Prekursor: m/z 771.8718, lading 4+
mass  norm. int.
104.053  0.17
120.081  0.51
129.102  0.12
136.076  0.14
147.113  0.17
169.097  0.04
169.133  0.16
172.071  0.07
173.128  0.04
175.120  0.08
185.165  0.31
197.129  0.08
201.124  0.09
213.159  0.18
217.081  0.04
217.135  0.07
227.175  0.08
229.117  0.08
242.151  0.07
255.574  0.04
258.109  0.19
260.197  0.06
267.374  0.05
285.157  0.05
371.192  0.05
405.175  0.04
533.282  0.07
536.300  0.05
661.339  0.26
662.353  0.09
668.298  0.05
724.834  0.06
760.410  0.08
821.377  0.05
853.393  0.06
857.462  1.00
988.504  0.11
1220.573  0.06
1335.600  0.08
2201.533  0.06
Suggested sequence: IVNGGEHADNNVDIQEFMIMPVGAPNFR
Reliability: probable, 90%
PTMs: none; Chemical formula: C134H206N38O42S2; Share of listed intensity explained: 78%; Termini: one end was not made by the enzyme; Residues the ladder does not order: I1-V2, N3-V12, Q15-E16, F17-I19, G23-A24, P25-F27
What each peak is: 104.053 M immonium, 120.081 F immonium, 169.097 internal AP, 169.133 internal PV-28, 172.071 internal NG, 175.120 y1, 185.165 a2, 197.129 internal PV, 201.124 internal DI-28, 213.159 b2, 229.117 internal DI, 242.151 internal IQ, 258.109 internal QE, 371.192 internal IQE, 405.175 internal QEF, 533.282 y4, 661.339 y6, 668.298 b13(2+), 724.834 b14(2+), 760.410 y7, 853.393 b16(2+), 857.462 y8, 988.504 y9, 1220.573 b12, 1335.600 b13

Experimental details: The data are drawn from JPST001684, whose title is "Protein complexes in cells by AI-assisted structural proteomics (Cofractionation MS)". The sample comes from Bacillus subtilis subsp. subtilis str. 168. B. subtilis 168 cells crosslinked in cell with DSSO or untreated, lysed, native size-exclusion co-fractionation, trypsin digestion, C18 cleanup; label-free LC-MS/MS on Q Exactive HF with Ultimate 3000, 90 min gradient; MaxQuant peak lists. The sample: strain: 168. Proteins were subjected to digestion with trypsin.